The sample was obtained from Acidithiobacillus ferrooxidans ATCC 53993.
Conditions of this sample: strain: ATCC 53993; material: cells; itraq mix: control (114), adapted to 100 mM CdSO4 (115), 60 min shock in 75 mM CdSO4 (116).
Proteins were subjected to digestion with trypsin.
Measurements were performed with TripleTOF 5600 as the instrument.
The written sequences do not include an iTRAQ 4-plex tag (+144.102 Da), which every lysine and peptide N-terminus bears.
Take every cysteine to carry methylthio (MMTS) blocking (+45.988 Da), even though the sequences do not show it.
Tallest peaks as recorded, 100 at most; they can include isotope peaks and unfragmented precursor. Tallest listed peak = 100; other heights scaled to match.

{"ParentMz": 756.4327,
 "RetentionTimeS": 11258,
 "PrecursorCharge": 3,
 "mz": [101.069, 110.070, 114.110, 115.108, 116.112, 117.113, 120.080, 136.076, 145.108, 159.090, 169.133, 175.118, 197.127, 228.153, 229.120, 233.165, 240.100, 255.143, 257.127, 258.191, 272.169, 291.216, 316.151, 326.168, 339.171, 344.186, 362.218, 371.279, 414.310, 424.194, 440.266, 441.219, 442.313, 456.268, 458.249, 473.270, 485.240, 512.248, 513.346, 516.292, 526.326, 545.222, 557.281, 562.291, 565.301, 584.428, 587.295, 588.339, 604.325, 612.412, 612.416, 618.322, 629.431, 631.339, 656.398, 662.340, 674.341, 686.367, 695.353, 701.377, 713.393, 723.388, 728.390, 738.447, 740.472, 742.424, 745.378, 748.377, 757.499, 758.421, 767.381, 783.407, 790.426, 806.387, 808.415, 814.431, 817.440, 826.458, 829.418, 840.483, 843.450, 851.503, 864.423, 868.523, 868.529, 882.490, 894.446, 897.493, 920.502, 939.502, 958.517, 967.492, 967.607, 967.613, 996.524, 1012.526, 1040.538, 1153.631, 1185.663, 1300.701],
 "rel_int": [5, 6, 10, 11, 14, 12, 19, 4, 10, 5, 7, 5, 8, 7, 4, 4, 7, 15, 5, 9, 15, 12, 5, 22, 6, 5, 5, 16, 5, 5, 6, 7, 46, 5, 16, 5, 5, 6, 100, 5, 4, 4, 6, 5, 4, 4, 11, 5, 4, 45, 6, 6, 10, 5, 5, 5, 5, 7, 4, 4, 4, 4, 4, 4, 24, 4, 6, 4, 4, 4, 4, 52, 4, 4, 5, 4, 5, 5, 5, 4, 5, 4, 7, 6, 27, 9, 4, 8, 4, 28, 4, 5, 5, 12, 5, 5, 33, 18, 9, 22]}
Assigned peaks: 101.07 [Imm-Q]; 114.11 [reporter ion]; 115.11 [reporter ion]; 116.11 [reporter ion]; 117.11 [reporter ion]; 120.08 [Imm-F]; 145.11 [whole tag]; 159.09 [Imm-W]; 169.13 [int. VP-CO]; 175.12 [y1]; 197.13 [int. VP]; 255.14 [y2-NH3]; 258.19 [b1]; 272.17 [y2]; 326.17 [int. PVE]; 371.28 [b2]; 414.31 [a3]; 441.22 [y3-NH3]; 442.31 [b3]; 458.25 [y3]; 512.25 [int. PVEW]; 513.35 [b4]; 587.30 [y4]; 612.42 [b5]; 686.37 [y5]; 740.47 [b6]; 783.41 [y6]; 851.50 [b7-NH3]; 868.53 [b7]; 882.49 [y7]; 939.50 [y8]; 967.61 [b8]; 1040.54 [y9]; 1153.63 [y10]; 1300.70 [y11]
Possible peptides:
* ILAAVQQVFITGVPVEWPR 99%
Theoretical neutral mass: 2266.2960 Da; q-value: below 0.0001; Protein: Type I polyketide synthase (DN052_11300, A0A2W1KGV0); Position in protein: 839-857; Species: Acidithiobacillus ferrooxidans; Neutral mass: 2266.276 Da; Order not shown by the fragments: none